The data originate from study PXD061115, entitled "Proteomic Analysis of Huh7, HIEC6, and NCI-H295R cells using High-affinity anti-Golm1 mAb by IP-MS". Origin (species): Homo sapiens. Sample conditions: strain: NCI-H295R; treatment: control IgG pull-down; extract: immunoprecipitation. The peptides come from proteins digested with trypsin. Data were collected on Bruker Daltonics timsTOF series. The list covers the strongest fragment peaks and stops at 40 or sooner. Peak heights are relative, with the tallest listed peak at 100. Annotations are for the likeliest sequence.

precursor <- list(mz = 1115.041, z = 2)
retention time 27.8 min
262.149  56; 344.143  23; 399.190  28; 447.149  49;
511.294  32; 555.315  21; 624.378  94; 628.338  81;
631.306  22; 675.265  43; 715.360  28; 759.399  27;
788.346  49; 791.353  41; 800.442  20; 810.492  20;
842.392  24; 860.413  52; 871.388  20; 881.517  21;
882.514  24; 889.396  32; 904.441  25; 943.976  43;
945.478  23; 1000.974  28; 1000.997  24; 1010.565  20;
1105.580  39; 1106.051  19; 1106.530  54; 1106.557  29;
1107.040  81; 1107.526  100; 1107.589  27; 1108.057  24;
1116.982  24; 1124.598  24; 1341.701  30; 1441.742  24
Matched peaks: 511.294 [y4], 624.378 [y5 +L], 810.492 [y7 +SV], 881.517 [y8 +A], 1010.565 [y9 +E], 1124.598 [y10 +N], 1441.742 [y13 +TCL], 1000.997 [y18++], 344.143 [b3 +VED], 675.265 [b6 +MAE], 788.346 [b7 +L], 889.396 [b8 +T], 1107.589 [y10-NH3], 871.388 [b8-H2O], 1106.051 [prec-H2O++], 1106.530 [prec-NH3++], 882.514 [y8 iso1], 1106.557 [prec-H2O++ iso1], 1107.040 [prec-NH3++ iso1]
Likeliest peptide: VEDMAELTCLNEASVLHNLK
ID confidence: very high
PTMs: none
Formula: C94H157N25O33S2
Matched intensity: 46%
Observed mass: 2228.067 Da
Stretches of unproven order: V1-E2, M4-E6, C9-L10, S14-V15, H17-K20